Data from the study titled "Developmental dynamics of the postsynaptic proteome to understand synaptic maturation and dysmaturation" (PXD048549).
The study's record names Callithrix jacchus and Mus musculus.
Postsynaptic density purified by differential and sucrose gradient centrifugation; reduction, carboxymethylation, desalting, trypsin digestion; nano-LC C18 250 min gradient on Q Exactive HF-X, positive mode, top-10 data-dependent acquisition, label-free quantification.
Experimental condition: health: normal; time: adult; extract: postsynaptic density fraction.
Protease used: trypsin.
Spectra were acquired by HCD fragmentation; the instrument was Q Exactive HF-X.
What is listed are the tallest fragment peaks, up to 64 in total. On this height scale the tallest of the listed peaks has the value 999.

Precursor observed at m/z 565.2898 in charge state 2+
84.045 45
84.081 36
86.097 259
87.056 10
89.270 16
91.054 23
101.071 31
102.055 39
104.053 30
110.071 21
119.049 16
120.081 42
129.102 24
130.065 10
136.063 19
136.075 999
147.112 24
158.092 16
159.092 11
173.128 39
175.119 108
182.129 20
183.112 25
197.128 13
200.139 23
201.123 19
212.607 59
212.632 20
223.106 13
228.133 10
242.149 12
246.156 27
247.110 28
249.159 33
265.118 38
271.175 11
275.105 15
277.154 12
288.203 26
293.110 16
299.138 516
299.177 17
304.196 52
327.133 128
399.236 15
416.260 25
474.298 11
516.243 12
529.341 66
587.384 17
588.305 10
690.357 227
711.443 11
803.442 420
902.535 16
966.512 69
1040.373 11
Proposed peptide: YYLC[Carboxymethyl]LQLR
Match confidence: firm
Lower-ranked matches: n/a
PTMs: carboxymethylation on C4
Formula: C52H80N12O14S
Theoretical neutral mass: 1128.5638 Da
Intensity explained: 79%
Neutral mass: 1128.565 Da
Order not shown by the fragments: none
Peaks accounted for:
84.045 45 imm. Q-NH3
84.081 36 unknown
86.097 259 imm. L/I
87.056 10 unknown
89.270 16 unknown
91.054 23 unknown
101.071 31 imm. Q
102.055 39 unknown
104.053 30 unknown
110.071 21 unknown
119.049 16 unknown
120.081 42 unknown
129.102 24 unknown
130.065 10 unknown
136.063 19 unknown
136.075 999 imm. Y
147.112 24 unknown
158.092 16 y1-NH3
159.092 11 unknown
173.128 39 unknown
175.119 108 y1
182.129 20 unknown
183.112 25 unknown
197.128 13 unknown
200.139 23 unknown
201.123 19 unknown
212.607 59 unknown
212.632 20 unknown
223.106 13 unknown
228.133 10 unknown
242.149 12 int(LQ)
246.156 27 unknown
247.110 28 int(LC[Carboxymethyl]-CO)
249.159 33 int(YL-CO)
265.118 38 unknown
271.175 11 y2-NH3
275.105 15 int(LC[Carboxymethyl])
277.154 12 int(YL)
288.203 26 y2
293.110 16 unknown
299.138 516 a2
299.177 17 unknown
304.196 52 unknown
327.133 128 b2
399.236 15 y3-NH3
416.260 25 y3
474.298 11 unknown
516.243 12 unknown
529.341 66 y4
587.384 17 unknown
588.305 10 unknown
690.357 227 y5
711.443 11 unknown
803.442 420 y6
902.535 16 unknown
966.512 69 y7
1040.373 11 unknown